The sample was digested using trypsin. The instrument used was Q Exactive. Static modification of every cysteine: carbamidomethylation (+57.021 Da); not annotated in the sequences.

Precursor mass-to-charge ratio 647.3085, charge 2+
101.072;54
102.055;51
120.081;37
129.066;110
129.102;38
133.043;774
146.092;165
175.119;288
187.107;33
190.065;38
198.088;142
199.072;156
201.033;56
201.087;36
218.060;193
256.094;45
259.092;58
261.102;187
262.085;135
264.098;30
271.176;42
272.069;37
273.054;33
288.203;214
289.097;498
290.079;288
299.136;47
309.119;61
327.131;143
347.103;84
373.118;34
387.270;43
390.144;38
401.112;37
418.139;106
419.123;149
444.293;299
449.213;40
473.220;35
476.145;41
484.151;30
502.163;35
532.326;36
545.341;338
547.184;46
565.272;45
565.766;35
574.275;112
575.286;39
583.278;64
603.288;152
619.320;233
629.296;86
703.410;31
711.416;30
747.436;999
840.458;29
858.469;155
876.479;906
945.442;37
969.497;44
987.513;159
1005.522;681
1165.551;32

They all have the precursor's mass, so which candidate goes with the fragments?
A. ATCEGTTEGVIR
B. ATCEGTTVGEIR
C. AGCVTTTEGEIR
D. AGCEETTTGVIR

Select D (AGCEETTTGVIR). b and y ions matched in the spectrum: 4 for A, 2 for B, 7 for C and 14 for D.

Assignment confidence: 99%
Matched peaks: 175.12 y1 +R; 288.20 y2 +I; 387.27 y3 +V; 444.29 y4 +G; 545.34 y5 +T; 747.44 y7 +TT; 876.48 y8 +E; 1005.52 y9 +E; 1165.55 y10 +C; 583.28 y10^2; 129.07 b2 +AG; 289.10 b3 +C; 418.14 b4 +E; 547.18 b5 +E; 271.18 y2-NH3; 858.47 y8-H2O; 987.51 y9-H2O; 574.28 y10-H2O^2; 101.07 a2; 261.10 a3; 390.14 a4; 190.07 internal GC-CO; 218.06 internal GC; 259.09 internal EE; 262.09 internal CE-CO; 272.07 internal CE-H2O; 290.08 internal CE; 347.10 internal GCE; 401.11 internal CEE-H2O; 419.12 internal CEE; 476.15 internal GCEE; 102.06 imm E; 133.04 imm C(cam)